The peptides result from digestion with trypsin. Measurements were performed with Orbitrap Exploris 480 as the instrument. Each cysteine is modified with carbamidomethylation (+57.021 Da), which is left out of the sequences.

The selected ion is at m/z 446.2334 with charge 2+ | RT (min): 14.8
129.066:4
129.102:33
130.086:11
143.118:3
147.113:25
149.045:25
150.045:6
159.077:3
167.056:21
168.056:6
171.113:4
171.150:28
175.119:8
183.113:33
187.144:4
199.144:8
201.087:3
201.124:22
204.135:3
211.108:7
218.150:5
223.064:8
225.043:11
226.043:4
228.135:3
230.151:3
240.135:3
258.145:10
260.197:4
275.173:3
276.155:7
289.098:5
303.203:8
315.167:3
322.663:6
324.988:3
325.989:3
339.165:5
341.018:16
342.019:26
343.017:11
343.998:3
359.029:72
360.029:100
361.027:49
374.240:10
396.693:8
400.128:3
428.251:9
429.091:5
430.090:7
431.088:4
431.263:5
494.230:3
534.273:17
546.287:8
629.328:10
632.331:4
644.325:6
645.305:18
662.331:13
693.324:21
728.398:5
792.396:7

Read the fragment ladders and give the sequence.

For the precursor at m/z 446.2334 in charge state 2+, the neutral mass is 890.452 Da.

In the y series, reading runs from the C-terminus and begins at water plus a proton (19.018):
y1 147.113: +128.095 = K
y2 275.173: +128.060 = Q
y3 374.240: +99.067 = V
y4 431.263: +57.023 = G
y5 546.287: +115.024 = D
y6 693.324: +147.037 = M(+15.99)
y7 792.396: +99.072 = V
Remainder from the last y ion to MH+: 99.06 = V

The peptide assignment is VVM[Oxidation]DGVQK, for which the calculated mass is 890.453 Da.

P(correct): 99%
Fragment matches: y1-18 at 129.102 | a2 at 171.150 | y1 at 147.113 | y6 at 693.324 | y1-17 at 130.086 | y2-17 at 258.145 | y6-64 at 629.328 | y3 at 374.240 | y7^2 at 396.693 | y5 at 546.287 | b2 at 199.144 | y7 at 792.396 | y7-64 at 728.398 | y4 at 431.263 | y2 at 275.173